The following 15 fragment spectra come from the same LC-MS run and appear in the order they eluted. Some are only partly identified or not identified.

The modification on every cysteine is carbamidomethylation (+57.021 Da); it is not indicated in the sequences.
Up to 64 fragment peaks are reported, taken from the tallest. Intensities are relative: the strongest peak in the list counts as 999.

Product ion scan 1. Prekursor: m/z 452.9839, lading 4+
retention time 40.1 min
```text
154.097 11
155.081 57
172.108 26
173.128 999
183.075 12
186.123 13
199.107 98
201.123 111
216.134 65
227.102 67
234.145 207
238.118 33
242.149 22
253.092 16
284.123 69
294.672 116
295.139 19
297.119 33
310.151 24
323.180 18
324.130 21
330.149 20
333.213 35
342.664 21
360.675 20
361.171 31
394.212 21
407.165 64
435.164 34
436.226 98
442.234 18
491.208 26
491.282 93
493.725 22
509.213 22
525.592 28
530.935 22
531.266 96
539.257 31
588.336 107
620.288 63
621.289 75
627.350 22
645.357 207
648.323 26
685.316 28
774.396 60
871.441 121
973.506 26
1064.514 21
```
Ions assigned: 234.145 (y(2)); 333.213 (y(3)); 491.282 (y(5)); 588.336 (y(6)); 294.672 (y(6)++); 645.357 (y(7)); 323.180 (y(7)++); 774.396 (y(8)); 871.441 (y(9)); 436.226 (y(9)++); 201.123 (b(2)); 216.134 (y(2)-H2O); 627.350 (y(7)-H2O); 173.128 (a(2)); 155.081 (int GP); 186.123 (int GK); 199.107 (int TP); 227.102 (int PE); 242.149 (int LQ); 253.092 (int DH); 284.123 (int PEG); 324.130 (int ADH)
Candidate: SLQADHGKTPEGPGTVSK (confidence 90%)
Modified residues: none
Molecular formula: C76H125N23O28
Precursor error: +0.0 ppm
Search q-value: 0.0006
Measured neutral mass: 1807.906 Da

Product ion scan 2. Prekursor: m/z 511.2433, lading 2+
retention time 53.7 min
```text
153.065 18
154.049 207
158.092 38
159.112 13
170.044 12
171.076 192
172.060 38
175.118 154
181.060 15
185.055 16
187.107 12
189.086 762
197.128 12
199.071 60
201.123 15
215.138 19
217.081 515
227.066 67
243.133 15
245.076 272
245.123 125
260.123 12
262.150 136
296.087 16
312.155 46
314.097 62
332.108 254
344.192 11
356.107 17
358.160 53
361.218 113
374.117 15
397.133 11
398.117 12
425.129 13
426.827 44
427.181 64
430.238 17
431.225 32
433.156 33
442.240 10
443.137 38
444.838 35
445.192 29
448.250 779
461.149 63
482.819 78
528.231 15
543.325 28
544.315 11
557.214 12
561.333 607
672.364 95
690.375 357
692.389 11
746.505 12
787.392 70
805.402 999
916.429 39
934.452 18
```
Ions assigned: 175.118 (y(1)); 262.150 (y(2)); 690.375 (y(6)); 805.402 (y(7)); 934.452 (y(8)); 217.081 (b(2)); 332.108 (b(3)); 445.192 (b(4)); 158.092 (y(1)-NH3); 245.123 (y(2)-NH3); 672.364 (y(6)-H2O); 787.392 (y(7)-H2O); 916.429 (y(8)-H2O); 199.071 (b(2)-H2O); 314.097 (b(3)-H2O); 427.181 (b(4)-H2O); 189.086 (a(2)); 201.123 (int SL); 227.066 (int ED-H2O); 245.076 (int ED); 358.160 (int EDL)
Candidate: SEDLDSLSR (confidence 90%)
Modified residues: none
Molecular formula: C40H68N12O19
Precursor error: -0.3 ppm
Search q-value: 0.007
Measured neutral mass: 1020.472 Da

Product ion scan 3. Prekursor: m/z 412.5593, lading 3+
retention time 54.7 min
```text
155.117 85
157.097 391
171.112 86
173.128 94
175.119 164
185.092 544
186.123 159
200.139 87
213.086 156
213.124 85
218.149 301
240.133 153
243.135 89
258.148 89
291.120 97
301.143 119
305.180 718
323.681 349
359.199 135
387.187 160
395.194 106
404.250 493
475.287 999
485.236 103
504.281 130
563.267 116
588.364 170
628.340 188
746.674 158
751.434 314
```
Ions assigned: 218.149 (y(2)); 305.180 (y(3)); 404.250 (y(4)); 475.287 (y(5)); 751.434 (y(7)); 185.092 (b(2)); 485.236 (b(5)); 200.139 (y(2)-H2O); 157.097 (a(2)); 171.112 (int AV); 186.123 (int GK); 213.086 (int PD)
Candidate: SPDGKYIAVSAK (confidence 99%)
Modified residues: none
Molecular formula: C55H90N14O18
Precursor error: +0.3 ppm
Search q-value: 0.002
Measured neutral mass: 1234.656 Da

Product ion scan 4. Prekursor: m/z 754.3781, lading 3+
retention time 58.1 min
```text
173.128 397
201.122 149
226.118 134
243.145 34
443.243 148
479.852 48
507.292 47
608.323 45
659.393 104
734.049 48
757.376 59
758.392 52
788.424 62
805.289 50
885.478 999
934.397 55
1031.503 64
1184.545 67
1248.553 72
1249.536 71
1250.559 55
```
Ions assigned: 659.393 (y(5)); 788.424 (y(6)); 885.478 (y(7)); 443.243 (y(7)++); 507.292 (y(8)++); 201.122 (b(2)); 934.397 (b(8)); 1248.553 (b(11)); 173.128 (a(2)); 243.145 (int NK)
Candidate: SIEM[+15.9949]GREDLSNKPENIREK (confidence 90%)
Modified residues: oxidation on M4
Molecular formula: C92H157N29O35S
Precursor error: +0.3 ppm
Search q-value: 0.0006
Measured neutral mass: 2260.112 Da

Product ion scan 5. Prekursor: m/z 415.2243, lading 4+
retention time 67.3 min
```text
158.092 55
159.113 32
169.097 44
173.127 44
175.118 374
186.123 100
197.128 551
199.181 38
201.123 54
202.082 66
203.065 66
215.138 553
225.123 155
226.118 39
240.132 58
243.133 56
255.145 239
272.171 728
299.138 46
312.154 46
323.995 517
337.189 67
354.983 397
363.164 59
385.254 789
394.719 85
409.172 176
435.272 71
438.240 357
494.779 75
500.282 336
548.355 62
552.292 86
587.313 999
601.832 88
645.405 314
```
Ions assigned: none
Candidate: none found
Measured neutral mass: 1656.868 Da

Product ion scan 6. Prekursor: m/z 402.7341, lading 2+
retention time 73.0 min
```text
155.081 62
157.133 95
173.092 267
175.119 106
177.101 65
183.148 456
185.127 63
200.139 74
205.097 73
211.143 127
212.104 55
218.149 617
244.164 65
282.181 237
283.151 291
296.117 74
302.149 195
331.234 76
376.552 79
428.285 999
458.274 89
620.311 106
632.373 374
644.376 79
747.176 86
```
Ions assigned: 218.149 (y(2)); 331.234 (y(3)); 428.285 (y(4)); 632.373 (y(6)); 173.092 (b(2)); 200.139 (y(2)-H2O); 155.081 (b(2)-H2O); 212.104 (b(3)-H2O); 157.133 (int IA-CO); 177.101 (int GF-CO); 183.148 (int PI-CO); 185.127 (int IA); 205.097 (int GF); 211.143 (int PI); 282.181 (int PIA); 302.149 (int GFP)
Candidate: ATGFPIAK (confidence 80%)
Measured neutral mass: 803.454 Da

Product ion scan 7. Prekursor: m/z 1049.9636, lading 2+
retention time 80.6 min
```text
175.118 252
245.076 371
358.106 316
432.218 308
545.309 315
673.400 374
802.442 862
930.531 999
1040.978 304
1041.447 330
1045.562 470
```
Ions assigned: 175.118 (y(1)); 432.218 (y(3)); 545.309 (y(4)); 673.400 (y(5)); 802.442 (y(6)); 930.531 (y(7)); 1045.562 (y(8)); 1040.978 (precursor-H2O++); 1041.447 (precursor-NH3++)
Candidate: [-17.0265]-QMEETDSSYDKEKLQER (confidence 90%)
Modified residues: cyclisation to pyroglutamate on the N-terminus
Molecular formula: C86H135N23O36S
Precursor error: -1.6 ppm
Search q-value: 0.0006
Measured neutral mass: 2097.913 Da

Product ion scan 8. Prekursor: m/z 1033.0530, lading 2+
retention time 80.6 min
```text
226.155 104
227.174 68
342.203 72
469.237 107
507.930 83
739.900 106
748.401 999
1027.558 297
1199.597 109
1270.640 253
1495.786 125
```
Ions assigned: 1027.558 (y(9)); 1199.597 (y(11)); 1270.640 (y(12)); 1495.786 (y(14)); 748.401 (y(14)++); 227.174 (b(2)); 342.203 (b(3)); 226.155 (int PK); 469.237 (int PKAGD)
Candidate: ILDLDPKAGDHKTANTLSR (confidence 90%)
Modified residues: none
Molecular formula: C88H149N27O30
Precursor error: -2.4 ppm
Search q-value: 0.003
Measured neutral mass: 2064.091 Da

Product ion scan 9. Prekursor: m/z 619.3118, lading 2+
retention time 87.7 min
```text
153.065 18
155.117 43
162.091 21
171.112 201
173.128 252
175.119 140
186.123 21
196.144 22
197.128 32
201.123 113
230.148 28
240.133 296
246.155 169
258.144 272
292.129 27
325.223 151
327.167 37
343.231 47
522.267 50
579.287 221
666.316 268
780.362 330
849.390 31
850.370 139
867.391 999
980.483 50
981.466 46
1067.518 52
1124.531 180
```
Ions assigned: 175.119 (y(1)); 246.155 (y(2)); 666.316 (y(6)); 980.483 (y(9)); 1067.518 (y(10)); 1124.531 (y(11)); 171.112 (b(2)); 258.144 (b(3)); 240.133 (b(3)-H2O); 230.148 (a(3))
Candidate: IGSNSIYEGAAR (confidence 90%)
Modified residues: none
Molecular formula: C52H84N16O19
Precursor error: -0.7 ppm
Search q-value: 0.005
Measured neutral mass: 1236.609 Da

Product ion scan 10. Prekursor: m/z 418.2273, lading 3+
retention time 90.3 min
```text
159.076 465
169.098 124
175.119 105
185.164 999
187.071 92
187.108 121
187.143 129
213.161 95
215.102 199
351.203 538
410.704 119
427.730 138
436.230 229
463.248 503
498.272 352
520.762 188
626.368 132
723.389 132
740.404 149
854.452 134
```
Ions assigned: none
Candidate: no reliable match
Measured neutral mass: 1251.660 Da

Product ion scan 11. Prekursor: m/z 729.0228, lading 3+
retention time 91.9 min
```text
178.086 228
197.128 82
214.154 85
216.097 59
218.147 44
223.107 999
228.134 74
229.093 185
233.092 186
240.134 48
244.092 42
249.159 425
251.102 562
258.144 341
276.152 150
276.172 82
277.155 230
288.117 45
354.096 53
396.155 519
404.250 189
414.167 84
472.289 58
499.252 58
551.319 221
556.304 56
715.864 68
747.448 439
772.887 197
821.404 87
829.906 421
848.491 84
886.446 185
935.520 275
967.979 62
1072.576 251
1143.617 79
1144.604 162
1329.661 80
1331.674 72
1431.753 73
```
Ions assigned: 276.152 (y(2)); 404.250 (y(3)); 551.319 (y(4)); 747.448 (y(6)); 848.491 (y(7)); 935.520 (y(8)); 1072.576 (y(9)); 1143.617 (y(10)); 1329.661 (y(12)); 715.864 (y(13)++); 772.887 (y(14)++); 829.906 (y(15)++); 886.446 (y(16)++); 967.979 (y(17)++); 251.102 (b(2)); 414.167 (b(3)); 258.144 (y(2)-H2O); 821.404 (y(15)-NH3++); 233.092 (b(2)-H2O); 396.155 (b(3)-H2O); 223.107 (a(2)); 197.128 (int PV); 216.097 (int NT); 228.134 (int LN); 229.093 (int NN); 249.159 (int YL-CO); 276.172 (int FK); 277.155 (int YL); 288.117 (int TGE); 472.289 (int PVFK)
Candidate: YSYLNNTGEAHSTPVFKEK (confidence 99%)
Modified residues: none
Molecular formula: C98H145N25O32
Precursor error: -1.0 ppm
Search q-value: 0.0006
Measured neutral mass: 2184.047 Da

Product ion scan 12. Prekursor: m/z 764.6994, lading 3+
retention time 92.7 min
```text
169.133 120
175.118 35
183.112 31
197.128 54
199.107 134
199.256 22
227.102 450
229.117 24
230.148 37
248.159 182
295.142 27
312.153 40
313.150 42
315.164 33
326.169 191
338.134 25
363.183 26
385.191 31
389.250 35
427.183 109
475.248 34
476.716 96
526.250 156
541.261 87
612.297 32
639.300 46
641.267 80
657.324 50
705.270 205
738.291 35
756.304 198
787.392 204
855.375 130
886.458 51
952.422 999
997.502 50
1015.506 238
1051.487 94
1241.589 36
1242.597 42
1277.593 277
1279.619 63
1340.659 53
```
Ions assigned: none
Candidate: no confident match
Measured neutral mass: 2291.076 Da

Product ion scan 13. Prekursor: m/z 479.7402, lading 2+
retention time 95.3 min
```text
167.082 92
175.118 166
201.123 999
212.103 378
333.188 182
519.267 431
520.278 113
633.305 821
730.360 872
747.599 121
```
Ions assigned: 175.118 (y(1)); 333.188 (y(3)); 519.267 (y(4)); 633.305 (y(5)); 730.360 (y(6)); 201.123 (a(2)); 212.103 (int PN)
Candidate: DIPNWSAR (confidence 95%)
Modified residues: none
Molecular formula: C42H63N13O13
Precursor error: -1.0 ppm
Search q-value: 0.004
Measured neutral mass: 957.466 Da

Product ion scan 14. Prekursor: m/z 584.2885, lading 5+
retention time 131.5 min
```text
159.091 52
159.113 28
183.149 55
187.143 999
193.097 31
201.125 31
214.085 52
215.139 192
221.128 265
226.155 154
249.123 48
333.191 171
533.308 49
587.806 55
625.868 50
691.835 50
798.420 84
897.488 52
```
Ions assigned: 333.191 (y(2)); 533.308 (y(4)); 798.420 (y(6)); 897.488 (y(7)); 691.835 (y(12)++); 215.139 (b(2)); 187.143 (a(2)); 201.125 (int SI); 221.128 (int TF-CO); 226.155 (int PK); 249.123 (int TF); 159.091 (W immonium)
Candidate: TITFM[+15.9949]PKPIFNDNGSGM[+15.9949]HVHQSIWK (confidence 90%)
Modified residues: oxidation on M5 and oxidation on M17
Molecular formula: C131H197N35O37S2
Precursor error: +0.3 ppm
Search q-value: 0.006
Measured neutral mass: 2916.406 Da

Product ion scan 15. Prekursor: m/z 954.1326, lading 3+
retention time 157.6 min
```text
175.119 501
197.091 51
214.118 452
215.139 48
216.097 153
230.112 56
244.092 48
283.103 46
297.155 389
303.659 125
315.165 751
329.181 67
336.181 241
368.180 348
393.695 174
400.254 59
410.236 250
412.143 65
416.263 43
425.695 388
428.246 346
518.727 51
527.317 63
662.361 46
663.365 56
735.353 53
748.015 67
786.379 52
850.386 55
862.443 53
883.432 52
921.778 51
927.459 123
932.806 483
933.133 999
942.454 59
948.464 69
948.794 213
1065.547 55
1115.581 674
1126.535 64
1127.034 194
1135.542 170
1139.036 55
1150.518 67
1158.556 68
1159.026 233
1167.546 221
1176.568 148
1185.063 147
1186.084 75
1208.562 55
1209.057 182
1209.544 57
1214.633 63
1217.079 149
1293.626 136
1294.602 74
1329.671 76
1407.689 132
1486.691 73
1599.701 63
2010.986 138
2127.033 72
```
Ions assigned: 175.119 (y(1)); 303.659 (y(4)++); 735.353 (y(5)); 368.180 (y(5)++); 850.386 (y(6)); 425.695 (y(6)++); 518.727 (y(8)++); 1139.036 (y(20)++); 1167.546 (y(21)++); 1217.079 (y(22)++); 214.118 (b(2)); 315.165 (b(3)); 428.246 (b(4)); 527.317 (b(5)); 2010.986 (b(20)); 336.181 (y(5)-CH4SO++); 786.379 (y(6)-CH4SO); 393.695 (y(6)-CH4SO++); 1135.542 (y(21)-CH4SO++); 1159.026 (y(21)-NH3++); 1185.063 (y(22)-CH4SO++); 1208.562 (y(22)-NH3++); 197.091 (b(2)-NH3); 297.155 (b(3)-H2O); 410.236 (b(4)-H2O); 400.254 (a(4)); 948.464 (precursor-NH3+++); 215.139 (int TL); 216.097 (int NT); 329.181 (int NTL); 948.794 (precursor-NH3+++ isotope)
Candidate: VNTLVGSALEAVRGEQAEADDEQM[+15.9949]RR (confidence 90%)
Modified residues: oxidation on M24
Molecular formula: C115H194N38O45S
Precursor error: -0.7 ppm
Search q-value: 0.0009
Measured neutral mass: 2859.376 Da

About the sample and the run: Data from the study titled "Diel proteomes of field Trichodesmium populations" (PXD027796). The sample: organism: Trichodesmium; material: colonies of mixed morphology; setting: open ocean surface, subtropical Atlantic; extract: SDS protein extract, tryptic digest. Proteolytic enzyme: trypsin. Mass spectrometer: Q Exactive HF.